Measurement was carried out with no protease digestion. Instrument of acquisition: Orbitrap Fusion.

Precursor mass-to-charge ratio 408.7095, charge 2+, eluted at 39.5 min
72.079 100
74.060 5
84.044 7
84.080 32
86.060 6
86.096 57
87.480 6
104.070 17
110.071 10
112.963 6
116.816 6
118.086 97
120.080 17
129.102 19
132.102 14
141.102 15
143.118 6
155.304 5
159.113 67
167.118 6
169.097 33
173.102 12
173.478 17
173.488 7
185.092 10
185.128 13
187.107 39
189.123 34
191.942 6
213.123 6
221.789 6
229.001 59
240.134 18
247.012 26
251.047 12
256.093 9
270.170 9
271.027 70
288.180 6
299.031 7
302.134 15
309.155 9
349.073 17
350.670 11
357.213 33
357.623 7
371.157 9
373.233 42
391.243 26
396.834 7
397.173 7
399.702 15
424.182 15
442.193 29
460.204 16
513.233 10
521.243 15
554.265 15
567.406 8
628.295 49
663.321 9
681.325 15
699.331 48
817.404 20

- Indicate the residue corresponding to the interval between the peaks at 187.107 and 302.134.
  A gap of 115.027 fits aspartate (D), residue mass 115.027.

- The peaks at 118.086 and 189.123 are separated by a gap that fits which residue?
  The observed gap, 71.037, agrees with the residue mass of alanine (A), 71.037.

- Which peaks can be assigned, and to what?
  118.086 -> y1 | 189.123 -> y2 | 357.213 -> y4 | 187.107 -> b2 | 302.134 -> b3 | 460.204 -> b5 | 628.295 -> b7 | 699.331 -> b8 | 169.097 -> b2-H2O | 371.157 -> b4-H2O | 442.193 -> b5-H2O | 681.325 -> b8-H2O | 159.113 -> a2 | 399.702 -> prec-H2O++ | 240.134 -> int. APA | 72.079 -> Imm-V

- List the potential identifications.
  SVDSAPAAV - very strong, 98%

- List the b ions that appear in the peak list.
  b2, b3, b5, b7 and b8.

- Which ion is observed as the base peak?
  m/z 72.079 is assigned as Imm-V, that is, the immonium ion of valine.